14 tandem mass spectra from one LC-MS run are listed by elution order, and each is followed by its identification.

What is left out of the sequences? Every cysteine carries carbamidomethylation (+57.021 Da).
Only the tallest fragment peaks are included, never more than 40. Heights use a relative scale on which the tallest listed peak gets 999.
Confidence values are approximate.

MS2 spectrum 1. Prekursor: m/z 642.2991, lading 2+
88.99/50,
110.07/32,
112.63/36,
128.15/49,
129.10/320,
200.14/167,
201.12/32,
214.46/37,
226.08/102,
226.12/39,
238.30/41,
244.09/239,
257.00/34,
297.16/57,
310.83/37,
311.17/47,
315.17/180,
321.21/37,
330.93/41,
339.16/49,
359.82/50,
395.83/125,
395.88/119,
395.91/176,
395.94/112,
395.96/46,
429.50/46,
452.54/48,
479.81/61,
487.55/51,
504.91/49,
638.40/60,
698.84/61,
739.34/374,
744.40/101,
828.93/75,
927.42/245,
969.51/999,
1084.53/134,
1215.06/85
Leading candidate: ENITSPGGHDEK
Match probability: 90%
Next best: none
PTMs: none; Organism: Schistosoma mansoni; Order not shown by the fragments: E1-N2, T4-S5, P6-K12
Ion assignments:
  739.34 y(7)
  129.10 y(1)-18
  927.42 y(9)
  244.09 b(2)
  226.08 b(2)-18
  339.16 b(3)-18
  110.07 H immonium

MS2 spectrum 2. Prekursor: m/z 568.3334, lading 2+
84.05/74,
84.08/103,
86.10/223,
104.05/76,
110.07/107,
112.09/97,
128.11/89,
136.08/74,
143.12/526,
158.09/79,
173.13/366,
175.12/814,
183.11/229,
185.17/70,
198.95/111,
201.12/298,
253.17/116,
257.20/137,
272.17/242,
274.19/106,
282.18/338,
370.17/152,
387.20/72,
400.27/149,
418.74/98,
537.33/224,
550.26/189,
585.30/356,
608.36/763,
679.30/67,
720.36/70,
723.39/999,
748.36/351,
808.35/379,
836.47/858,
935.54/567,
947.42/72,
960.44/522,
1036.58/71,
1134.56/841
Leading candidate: VTVIDAHKPR
Match probability: 99%
Next best: none
PTMs: none; Organism: Schistosoma mansoni; Order not shown by the fragments: none
Ion assignments:
  723.39 y(6)
  836.47 y(7)
  175.12 y(1)
  608.36 y(5)
  935.54 y(8)
  173.13 a(2)
  282.18 b(3)-18
  201.12 b(2)
  272.17 y(2)
  183.11 b(2)-18
  537.33 y(4)
  86.10 L/I immonium
  400.27 y(3)
  110.07 H immonium
  84.08 K-17 immonium
  418.74 y(7)(2+)
  112.09 R-17 immonium
  158.09 y(1)-17
  1036.58 y(9)

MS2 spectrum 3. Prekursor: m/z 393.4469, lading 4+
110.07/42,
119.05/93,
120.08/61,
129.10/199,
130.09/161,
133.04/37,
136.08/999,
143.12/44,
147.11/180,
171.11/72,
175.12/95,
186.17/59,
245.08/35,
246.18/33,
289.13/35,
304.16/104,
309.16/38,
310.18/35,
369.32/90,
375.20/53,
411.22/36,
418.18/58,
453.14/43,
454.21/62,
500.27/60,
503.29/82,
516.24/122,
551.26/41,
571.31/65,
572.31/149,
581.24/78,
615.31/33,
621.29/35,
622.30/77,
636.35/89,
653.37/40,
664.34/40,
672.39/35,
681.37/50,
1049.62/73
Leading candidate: KCEYYQGREPIK
Match probability: 90%
Next best: none
PTMs: only the fixed ones; Order not shown by the fragments: K1-C2, Y5-I11
Ion assignments:
  136.08 Y immonium
  129.10 y(1)-18
  147.11 y(1)
  130.09 y(1)-17
  581.24 b(4)
  418.18 b(3)
  453.14 int CEY
  133.04 C(cam) immonium
  289.13 b(2)

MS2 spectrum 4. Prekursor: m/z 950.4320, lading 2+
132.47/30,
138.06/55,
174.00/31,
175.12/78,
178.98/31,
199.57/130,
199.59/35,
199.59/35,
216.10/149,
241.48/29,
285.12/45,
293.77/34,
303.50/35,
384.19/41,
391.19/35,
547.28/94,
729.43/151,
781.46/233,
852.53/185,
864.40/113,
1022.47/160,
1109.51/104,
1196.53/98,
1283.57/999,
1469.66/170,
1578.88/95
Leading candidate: TNTNSVSSSSASTEGVSER
Match probability: 99%
Next best: none
PTMs: none; Organism: Schistosoma mansoni; Order not shown by the fragments: T1-N2, T3-N4, S5-V6, S10-A11, S12-E14, G15-V16, S17-E18
Ion assignments:
  1283.57 y(13)
  1469.66 y(15)
  1022.47 y(10)
  216.10 b(2)
  864.40 y(8)
  1109.51 y(11)
  1196.53 y(12)
  547.28 y(5)
  175.12 y(1)
  391.19 y(3)

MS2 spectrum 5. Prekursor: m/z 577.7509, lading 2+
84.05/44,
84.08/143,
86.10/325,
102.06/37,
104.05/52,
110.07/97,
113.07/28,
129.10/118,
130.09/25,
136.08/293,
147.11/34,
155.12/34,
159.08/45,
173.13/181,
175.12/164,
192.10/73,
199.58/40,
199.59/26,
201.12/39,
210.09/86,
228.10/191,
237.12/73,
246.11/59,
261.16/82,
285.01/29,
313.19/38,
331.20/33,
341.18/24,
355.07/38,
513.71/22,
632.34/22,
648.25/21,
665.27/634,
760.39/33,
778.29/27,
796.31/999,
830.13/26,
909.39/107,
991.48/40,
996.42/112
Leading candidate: ASSIMSCQDR
Match probability: 99%
Next best: none
PTMs: only the fixed ones; Order not shown by the fragments: A1-S2, S6-D9
Ion assignments:
  796.31 y(6)
  665.27 y(5)
  86.10 L/I immonium
  228.10 b(3)-18
  173.13 int SI-28
  175.12 y(1)
  996.42 y(8)
  909.39 y(7)
  246.11 b(3)
  104.05 M immonium
  159.08 b(2)
  84.05 Q-17 immonium
  201.12 int SI
  778.29 y(6)-18
  341.18 b(4)-18

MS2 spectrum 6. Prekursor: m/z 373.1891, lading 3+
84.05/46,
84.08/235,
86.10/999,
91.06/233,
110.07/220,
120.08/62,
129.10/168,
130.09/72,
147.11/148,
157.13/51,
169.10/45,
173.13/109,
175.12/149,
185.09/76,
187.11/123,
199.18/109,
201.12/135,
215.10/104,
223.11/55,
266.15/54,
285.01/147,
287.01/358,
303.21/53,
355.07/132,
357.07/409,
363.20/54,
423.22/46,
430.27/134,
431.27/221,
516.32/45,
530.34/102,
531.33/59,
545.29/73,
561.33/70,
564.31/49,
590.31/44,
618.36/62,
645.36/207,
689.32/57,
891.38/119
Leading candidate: LLSDEHFEK
Match probability: 99%
Next best: none
PTMs: none; Order not shown by the fragments: S3-D4, E5-H6, F7-E8
Ion assignments:
  86.10 L/I immonium
  84.08 K-17 immonium
  110.07 H immonium
  129.10 y(1)-18
  147.11 y(1)
  891.38 y(7)
  199.18 a(2)
  130.09 y(1)-17
  120.08 F immonium
  689.32 y(5)
  423.22 y(3)
  84.05 E-18 immonium

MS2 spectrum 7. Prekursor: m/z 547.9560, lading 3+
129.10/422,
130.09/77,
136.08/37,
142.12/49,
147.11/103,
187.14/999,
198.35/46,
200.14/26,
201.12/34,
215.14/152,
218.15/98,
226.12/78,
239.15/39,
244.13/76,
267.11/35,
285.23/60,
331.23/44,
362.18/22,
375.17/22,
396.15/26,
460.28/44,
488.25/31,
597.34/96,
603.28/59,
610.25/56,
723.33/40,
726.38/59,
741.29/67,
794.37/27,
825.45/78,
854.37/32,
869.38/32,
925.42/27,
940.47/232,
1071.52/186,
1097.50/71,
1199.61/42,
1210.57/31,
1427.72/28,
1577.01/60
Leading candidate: TILDKMDVEHEIAK
Match probability: 99%
Next best: none
PTMs: none; Organism: Schistosoma mansoni; Order not shown by the fragments: T1-I2, L3-D4
Ion assignments:
  187.14 a(2)
  129.10 y(1)-18
  940.47 y(8)
  1071.52 y(9)
  215.14 b(2)
  147.11 y(1)
  218.15 y(2)
  597.34 y(5)
  825.45 y(7)
  130.09 y(1)-17
  244.13 int DK
  726.38 y(6)
  331.23 y(3)
  460.28 y(4)
  1199.61 y(10)
  267.11 int EH
  201.12 y(2)-17
  488.25 int LDKM
  1427.72 y(12)
  200.14 y(2)-18
  396.15 int EHE
  375.17 int DKM

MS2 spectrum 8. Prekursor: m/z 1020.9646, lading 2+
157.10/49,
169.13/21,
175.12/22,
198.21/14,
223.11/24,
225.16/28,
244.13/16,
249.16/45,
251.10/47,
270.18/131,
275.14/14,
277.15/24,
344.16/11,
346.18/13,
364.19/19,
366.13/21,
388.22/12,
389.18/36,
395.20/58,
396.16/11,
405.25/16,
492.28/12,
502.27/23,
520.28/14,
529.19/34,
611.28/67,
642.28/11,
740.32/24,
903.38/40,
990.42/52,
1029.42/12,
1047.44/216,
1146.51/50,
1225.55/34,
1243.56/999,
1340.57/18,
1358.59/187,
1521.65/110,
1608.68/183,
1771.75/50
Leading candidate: GVLYSYDPVGSYESEGYR
Match probability: 99%
Next best: none
PTMs: none; Organism: Schistosoma mansoni; Order not shown by the fragments: G1-V2, S14-E15, G16-Y17
Ion assignments:
  1243.56 y(11)
  1047.44 y(9)
  1358.59 y(12)
  1608.68 y(14)
  270.18 b(3)
  1521.65 y(13)
  611.28 y(5)
  395.20 y(3)
  990.42 y(8)
  1146.51 y(10)
  1771.75 y(15)
  157.10 b(2)
  251.10 int YS
  249.16 int LY-28
  903.38 y(7)
  529.19 int YSYD
  1225.55 y(11)-18
  277.15 int LY
  223.11 int YS-28
  740.32 y(6)
  502.27 b(5)-18
  175.12 y(1)
  366.13 int SYD
  364.19 int LYS
  1340.57 y(12)-18
  244.13 int VGS
  520.28 b(5)
  346.18 int LYS-18
  492.28 a(5)
  1029.42 y(9)-18

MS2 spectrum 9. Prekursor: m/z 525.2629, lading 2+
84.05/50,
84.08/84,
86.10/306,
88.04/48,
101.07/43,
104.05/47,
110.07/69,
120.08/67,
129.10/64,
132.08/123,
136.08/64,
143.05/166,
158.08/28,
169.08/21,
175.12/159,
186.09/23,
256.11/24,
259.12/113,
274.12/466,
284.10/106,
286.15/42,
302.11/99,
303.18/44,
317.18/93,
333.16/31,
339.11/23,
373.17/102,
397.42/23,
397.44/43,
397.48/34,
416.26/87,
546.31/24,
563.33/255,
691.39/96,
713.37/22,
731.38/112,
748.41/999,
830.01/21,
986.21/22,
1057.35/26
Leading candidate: DWGQFLQR
Match probability: 99%
Next best: none
PTMs: none; Organism: Schistosoma mansoni; Order not shown by the fragments: D1-W2
Ion assignments:
  748.41 y(6)
  274.12 a(2)
  86.10 L/I immonium
  563.33 y(4)
  175.12 y(1)
  731.38 y(6)-17
  284.10 b(2)-18
  302.11 b(2)
  691.39 y(5)
  416.26 y(3)
  120.08 F immonium
  84.05 Q-17 immonium
  88.04 a(1)
  303.18 y(2)
  101.07 Q immonium
  286.15 y(2)-17
  333.16 int GQF
  546.31 y(4)-17
  186.09 int GQ

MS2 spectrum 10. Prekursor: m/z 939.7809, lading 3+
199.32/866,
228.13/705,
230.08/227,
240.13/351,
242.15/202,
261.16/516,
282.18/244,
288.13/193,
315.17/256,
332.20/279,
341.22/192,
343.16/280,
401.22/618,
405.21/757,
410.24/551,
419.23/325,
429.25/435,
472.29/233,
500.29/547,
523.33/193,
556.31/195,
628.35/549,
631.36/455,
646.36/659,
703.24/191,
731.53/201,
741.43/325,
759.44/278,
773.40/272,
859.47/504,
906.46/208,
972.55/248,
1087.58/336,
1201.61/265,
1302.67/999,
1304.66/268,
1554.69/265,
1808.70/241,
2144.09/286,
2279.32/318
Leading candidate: LNDTQNDGNIDDSITNDIIDHSFIK
Match probability: 90%
Next best: none
PTMs: none; Order not shown by the fragments: L1-N2, T4-I14, I19-D20, H21-K25
Ion assignments:
  1302.67 y(11)
  228.13 b(2)
  859.47 y(7)
  631.36 y(5)
  1087.58 y(9)
  343.16 b(3)
  1201.61 y(10)
  315.17 a(3)
  972.55 y(8)

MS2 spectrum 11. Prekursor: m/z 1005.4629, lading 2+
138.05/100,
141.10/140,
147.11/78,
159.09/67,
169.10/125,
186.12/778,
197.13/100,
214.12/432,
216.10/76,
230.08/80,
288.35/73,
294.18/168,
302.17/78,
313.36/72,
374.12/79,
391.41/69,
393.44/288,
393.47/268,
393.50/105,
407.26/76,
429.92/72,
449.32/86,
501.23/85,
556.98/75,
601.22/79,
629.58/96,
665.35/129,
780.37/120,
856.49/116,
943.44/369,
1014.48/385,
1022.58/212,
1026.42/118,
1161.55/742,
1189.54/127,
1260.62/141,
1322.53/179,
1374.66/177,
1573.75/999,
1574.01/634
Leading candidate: NVGDYSNVFAYDEEIFK
Match probability: 99%
Next best: none
PTMs: none; Organism: Schistosoma mansoni; Order not shown by the fragments: N1-V2, G3-S6
Ion assignments:
  186.12 a(2)
  1161.55 y(9)
  214.12 b(2)
  1014.48 y(8)
  943.44 y(7)
  1374.66 y(11)
  294.18 y(2)
  1260.62 y(10)
  665.35 y(5)
  780.37 y(6)
  374.12 int DEE
  147.11 y(1)
  407.26 y(3)

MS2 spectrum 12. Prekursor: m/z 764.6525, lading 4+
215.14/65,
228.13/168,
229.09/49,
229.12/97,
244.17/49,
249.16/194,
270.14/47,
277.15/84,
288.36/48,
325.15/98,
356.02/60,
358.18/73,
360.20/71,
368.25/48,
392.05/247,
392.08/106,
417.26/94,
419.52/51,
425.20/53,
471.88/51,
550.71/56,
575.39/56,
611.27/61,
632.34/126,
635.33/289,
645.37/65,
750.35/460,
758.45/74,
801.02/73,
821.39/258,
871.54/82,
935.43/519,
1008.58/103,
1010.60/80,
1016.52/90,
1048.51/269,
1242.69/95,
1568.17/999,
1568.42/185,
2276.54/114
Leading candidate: EVFAALLNNDPSDQLSVAYHLIIDNKR
Match probability: 90%
Next best: none
PTMs: none; Organism: Schistosoma mansoni; Order not shown by the fragments: E1-V2, F3-V17, A18-Y19, I23-D24, N25-R27
Ion assignments:
  1008.58 y(8)
  229.12 b(2)
  1242.69 y(10)
  417.26 y(3)
  871.54 y(7)
  758.45 y(6)
  358.18 b(3)-18
  645.37 y(5)
Likely also present: ELAEINAEFDILNADFQNAR, 3+, precursor 765.04. Ions: y(3) 360.20, y(5) 635.33, y(6) 750.35, y(7) 821.39, y(8) 935.43

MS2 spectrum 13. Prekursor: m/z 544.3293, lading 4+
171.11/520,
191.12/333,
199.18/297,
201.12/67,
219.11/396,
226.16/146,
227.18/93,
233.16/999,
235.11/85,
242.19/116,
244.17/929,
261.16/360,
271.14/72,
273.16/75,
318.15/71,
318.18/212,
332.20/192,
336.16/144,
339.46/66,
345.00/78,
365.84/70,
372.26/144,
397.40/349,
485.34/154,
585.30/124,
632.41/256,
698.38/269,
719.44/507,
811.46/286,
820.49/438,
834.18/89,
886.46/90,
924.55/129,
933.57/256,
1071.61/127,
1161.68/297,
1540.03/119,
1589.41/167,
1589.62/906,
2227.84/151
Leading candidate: VAFLLGVNAKDLLTSFLKPK
Match probability: 99%
Next best: none
PTMs: none; Order not shown by the fragments: V1-A2, L4-K10, D11-L12, P19-K20
Ion assignments:
  244.17 y(2)
  171.11 b(2)
  719.44 y(6)
  820.49 y(7)
  1161.68 y(10)
  632.41 y(5)
  933.57 y(8)
  318.18 b(3)
  332.20 int AFL
  485.34 y(4)
  226.16 y(2)-18
  336.16 int TSF
  372.26 y(3)
  271.14 int GVN
  318.15 int TSF-18

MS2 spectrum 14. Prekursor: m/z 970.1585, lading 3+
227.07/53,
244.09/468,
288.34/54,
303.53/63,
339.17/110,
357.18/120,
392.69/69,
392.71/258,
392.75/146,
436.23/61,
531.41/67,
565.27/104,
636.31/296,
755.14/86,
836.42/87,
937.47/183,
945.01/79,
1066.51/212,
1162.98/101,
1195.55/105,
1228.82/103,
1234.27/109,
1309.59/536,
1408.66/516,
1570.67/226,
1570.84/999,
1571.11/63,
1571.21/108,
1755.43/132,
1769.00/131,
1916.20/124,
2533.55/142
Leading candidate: DQIYSLELPLNTLVNEETTVAEFNR
Match probability: 90%
Next best: none
PTMs: none; Organism: Schistosoma mansoni; Order not shown by the fragments: D1-Q2, Y4-L13, T19-V20, F23-R25
Ion assignments:
  1309.59 y(11)
  1408.66 y(12)
  244.09 b(2)
  636.31 y(5)
  1066.51 y(9)
  937.47 y(8)
  357.18 b(3)
  339.17 b(3)-18
  1195.55 y(10)
  565.27 y(4)
  836.42 y(7)
  436.23 y(3)
  227.07 b(2)-17

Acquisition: Sample source (organism): Schistosoma mansoni. Sample details: material: esophageal fragment; time: adult, 45 days after mouse infection. Proteins were cut into peptides with trypsin.